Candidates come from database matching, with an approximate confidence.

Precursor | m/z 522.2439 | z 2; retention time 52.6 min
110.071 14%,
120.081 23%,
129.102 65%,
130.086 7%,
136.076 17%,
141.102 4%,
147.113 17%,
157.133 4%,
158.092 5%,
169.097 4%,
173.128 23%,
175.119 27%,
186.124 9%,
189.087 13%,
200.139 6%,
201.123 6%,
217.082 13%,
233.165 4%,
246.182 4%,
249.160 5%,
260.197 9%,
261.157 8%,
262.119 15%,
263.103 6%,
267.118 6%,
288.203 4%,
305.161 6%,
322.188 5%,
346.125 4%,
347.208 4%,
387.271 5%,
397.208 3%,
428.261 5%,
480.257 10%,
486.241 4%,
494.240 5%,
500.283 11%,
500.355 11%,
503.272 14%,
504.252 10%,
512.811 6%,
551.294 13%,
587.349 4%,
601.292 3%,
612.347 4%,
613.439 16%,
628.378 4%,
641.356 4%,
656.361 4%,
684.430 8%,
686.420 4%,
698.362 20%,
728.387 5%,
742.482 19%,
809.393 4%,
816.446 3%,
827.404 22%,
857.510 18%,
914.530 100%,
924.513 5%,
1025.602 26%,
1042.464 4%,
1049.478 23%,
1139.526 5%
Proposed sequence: SEEFATFGR, 0.95
PTMs: none
Chemical formula: C46H66N12O16
Monoisotopic mass: 1042.4720 Da
Matched intensity: 21%
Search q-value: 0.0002
Measured neutral mass: 1042.473 Da
Fragment annotation:
ion	m/z
y1	175.119
y4	480.257
y5	551.294
y6	698.362
y7	827.404
b2	217.082
b3	346.125
y1-NH3	158.092
y7-H2O	809.393
a2	189.087
Imm-F	120.081

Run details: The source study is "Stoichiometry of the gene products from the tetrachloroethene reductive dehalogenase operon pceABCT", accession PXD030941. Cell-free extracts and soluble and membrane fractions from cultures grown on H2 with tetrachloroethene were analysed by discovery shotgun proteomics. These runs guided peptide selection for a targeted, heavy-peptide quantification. The proteins were cleaved with trypsin. The data come from Orbitrap Exploris 480.